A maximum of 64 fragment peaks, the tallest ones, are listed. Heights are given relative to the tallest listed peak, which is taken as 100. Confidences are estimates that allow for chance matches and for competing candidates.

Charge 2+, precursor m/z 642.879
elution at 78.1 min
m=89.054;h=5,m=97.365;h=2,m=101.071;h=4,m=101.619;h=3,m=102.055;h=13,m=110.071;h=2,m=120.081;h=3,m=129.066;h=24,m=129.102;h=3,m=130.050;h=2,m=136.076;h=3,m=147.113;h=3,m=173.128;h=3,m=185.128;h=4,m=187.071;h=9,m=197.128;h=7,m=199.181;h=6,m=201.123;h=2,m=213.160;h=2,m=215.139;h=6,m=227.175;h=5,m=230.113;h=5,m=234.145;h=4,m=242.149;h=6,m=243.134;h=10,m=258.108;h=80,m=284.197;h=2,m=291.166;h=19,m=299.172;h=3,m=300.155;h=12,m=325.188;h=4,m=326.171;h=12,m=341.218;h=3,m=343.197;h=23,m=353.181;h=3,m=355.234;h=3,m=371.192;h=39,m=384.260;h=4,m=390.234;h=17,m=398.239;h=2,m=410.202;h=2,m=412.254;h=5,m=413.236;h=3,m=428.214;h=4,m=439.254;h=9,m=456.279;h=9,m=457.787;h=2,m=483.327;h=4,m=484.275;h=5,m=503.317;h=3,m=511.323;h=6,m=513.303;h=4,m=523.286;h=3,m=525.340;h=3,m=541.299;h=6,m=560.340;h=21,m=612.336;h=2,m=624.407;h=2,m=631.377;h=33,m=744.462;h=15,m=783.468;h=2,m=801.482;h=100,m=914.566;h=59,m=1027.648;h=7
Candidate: AGEILGIAGLVGSK
Assignment confidence: confident, 99%
Cleavages seen: 12 of 13; Source protein: Ribose/galactose/methyl galactoside import ATP-binding protein (Pden_1683, A1B2N6); Location: 287-300; Taxon: Paracoccus denitrificans; Residues whose order the peaks leave open: A1-G2
Assignments:
101.071 → a2
102.055 → immonium E
129.066 → b2
129.102 → y1-18
147.113 → y1
185.128 → int(IA)
187.071 → int(GE)
199.181 → int(IL-28)
213.160 → int(LV)
215.139 → int(EI-28)
227.175 → int(IL)
230.113 → a3
234.145 → y2
242.149 → int(GIA)
243.134 → int(EI)
258.108 → b3
284.197 → int(ILG)
291.166 → y3
299.172 → int(GIAG)
300.155 → int(GEI)
341.218 → int(AGLV)
343.197 → a4
353.181 → b4-18
355.234 → int(LGIA)
371.192 → b4
390.234 → y4
413.236 → int(GEIL)
456.279 → a5
457.787 → y10^2+
484.275 → b5
503.317 → y5
513.303 → a6
523.286 → b6-18
541.299 → b6
560.340 → y6
631.377 → y7
744.462 → y8
783.468 → y9-18
801.482 → y9
914.566 → y10
1027.648 → y11

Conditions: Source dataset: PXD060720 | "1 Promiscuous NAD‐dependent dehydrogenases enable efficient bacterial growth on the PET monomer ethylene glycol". The sample comes from Paracoccus denitrificans SD1. Recorded for this sample: material: cells. The peptides come from proteins digested with trypsin. Acquisition details: instrument Orbitrap Exploris 480, fragmentation HCD.